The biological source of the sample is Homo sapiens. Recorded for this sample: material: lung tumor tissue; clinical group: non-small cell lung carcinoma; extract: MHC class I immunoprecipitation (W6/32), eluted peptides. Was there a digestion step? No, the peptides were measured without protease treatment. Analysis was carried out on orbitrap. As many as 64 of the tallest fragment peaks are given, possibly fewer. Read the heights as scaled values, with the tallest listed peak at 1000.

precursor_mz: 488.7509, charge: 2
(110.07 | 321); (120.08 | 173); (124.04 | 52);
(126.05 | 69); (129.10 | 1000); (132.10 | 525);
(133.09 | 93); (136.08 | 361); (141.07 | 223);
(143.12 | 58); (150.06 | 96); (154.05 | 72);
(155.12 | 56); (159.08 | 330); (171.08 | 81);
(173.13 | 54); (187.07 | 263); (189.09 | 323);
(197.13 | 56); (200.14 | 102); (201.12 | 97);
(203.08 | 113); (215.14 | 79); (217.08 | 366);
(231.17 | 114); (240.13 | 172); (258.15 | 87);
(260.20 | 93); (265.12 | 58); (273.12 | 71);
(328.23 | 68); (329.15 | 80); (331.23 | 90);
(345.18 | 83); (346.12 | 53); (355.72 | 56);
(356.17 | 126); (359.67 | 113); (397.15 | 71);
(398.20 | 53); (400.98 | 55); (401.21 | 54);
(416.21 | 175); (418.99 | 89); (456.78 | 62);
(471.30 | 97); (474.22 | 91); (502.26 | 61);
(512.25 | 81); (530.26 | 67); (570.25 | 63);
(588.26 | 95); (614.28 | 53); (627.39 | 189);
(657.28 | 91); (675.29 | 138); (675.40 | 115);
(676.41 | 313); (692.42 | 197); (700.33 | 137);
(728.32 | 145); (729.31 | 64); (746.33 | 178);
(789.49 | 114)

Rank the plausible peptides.
SEEKNSAVL
Conf.: 99%

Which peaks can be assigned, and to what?
132.10 [y1] | 231.17 [y2] | 217.08 [b2] | 346.12 [b3] | 474.22 [b4] | 588.26 [b5] | 675.29 [b6] | 746.33 [b7] | 570.25 [b5-H2O] | 657.28 [b6-H2O] | 329.15 [b6-H2O++] | 728.32 [b7-H2O] | 729.31 [b7-NH3] | 189.09 [a2] | 240.13 [internal SAV-H2O] | 258.15 [internal SAV] | 273.12 [internal NSA] | 401.21 [internal KNSA]

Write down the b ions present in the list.
b2, b3, b4, b5, b6 and b7.

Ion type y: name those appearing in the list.
y1 and y2.